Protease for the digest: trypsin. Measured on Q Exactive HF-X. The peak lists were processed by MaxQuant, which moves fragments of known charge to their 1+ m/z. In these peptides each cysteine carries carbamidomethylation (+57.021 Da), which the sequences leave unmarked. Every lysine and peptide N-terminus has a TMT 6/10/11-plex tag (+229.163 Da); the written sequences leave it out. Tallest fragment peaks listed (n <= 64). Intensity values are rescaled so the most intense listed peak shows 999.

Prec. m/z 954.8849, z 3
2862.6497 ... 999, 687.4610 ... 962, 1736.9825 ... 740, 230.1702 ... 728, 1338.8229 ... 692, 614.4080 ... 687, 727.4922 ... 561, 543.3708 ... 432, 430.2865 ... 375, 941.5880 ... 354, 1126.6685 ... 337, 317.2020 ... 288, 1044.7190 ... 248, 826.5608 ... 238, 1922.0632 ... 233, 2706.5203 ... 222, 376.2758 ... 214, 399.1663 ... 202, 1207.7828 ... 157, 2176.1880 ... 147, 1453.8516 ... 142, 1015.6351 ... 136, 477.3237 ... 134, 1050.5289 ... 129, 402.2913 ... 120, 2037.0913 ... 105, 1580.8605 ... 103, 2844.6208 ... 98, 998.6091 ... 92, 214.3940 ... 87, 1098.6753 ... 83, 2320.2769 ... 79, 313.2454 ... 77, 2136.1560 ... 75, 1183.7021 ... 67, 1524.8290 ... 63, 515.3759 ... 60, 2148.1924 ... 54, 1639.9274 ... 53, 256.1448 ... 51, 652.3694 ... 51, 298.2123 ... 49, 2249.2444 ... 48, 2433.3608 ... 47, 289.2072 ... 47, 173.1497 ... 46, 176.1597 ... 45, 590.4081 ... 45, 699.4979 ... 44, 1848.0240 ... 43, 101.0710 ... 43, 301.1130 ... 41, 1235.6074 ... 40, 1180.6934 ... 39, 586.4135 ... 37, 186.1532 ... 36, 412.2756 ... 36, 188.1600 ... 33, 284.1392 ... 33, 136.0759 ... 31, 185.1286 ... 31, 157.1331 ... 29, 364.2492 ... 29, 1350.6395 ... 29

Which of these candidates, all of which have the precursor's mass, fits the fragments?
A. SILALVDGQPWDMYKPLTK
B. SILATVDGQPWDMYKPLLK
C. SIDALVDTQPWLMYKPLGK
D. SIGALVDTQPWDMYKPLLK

(A)
Match counts for b and y ions: 27 for A, 10 for B, 4 for C and 5 for D.

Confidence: near certain
Peak assignments:
376.2758  y1
477.3237  y2
590.4081  y3
687.4610  y4
1044.7190  y5
1207.7828  y6
1338.8229  y7
1453.8516  y8
1639.9274  y9
1736.9825  y10
1922.0632  y12
2037.0913  y13
2136.1560  y14
2249.2444  y15
2320.2769  y16
2433.3608  y17
317.2020  b1
430.2865  b2
543.3708  b3
614.4080  b4
727.4922  b5
826.5608  b6
941.5880  b7
998.6091  b8
1126.6685  b9
1524.8290  b12
2176.1880  b15
1848.0240  y11-NH3
412.2756  b2-H2O
289.2072  a1
402.2913  a2
515.3759  a3
586.4135  a4
699.4979  a5
1098.6753  a9
2148.1924  a15
2862.6497  prec
157.1331  internal LA-CO
185.1286  internal LA
256.1448  internal PW-CO
284.1392  internal PW
298.2123  internal ILA
301.1130  internal DGQ
399.1663  internal PWD
652.3694  internal MYK
1050.5289  internal PWDMYK
101.0710  imm(Q)
136.0759  imm(Y)
230.1702  intact tag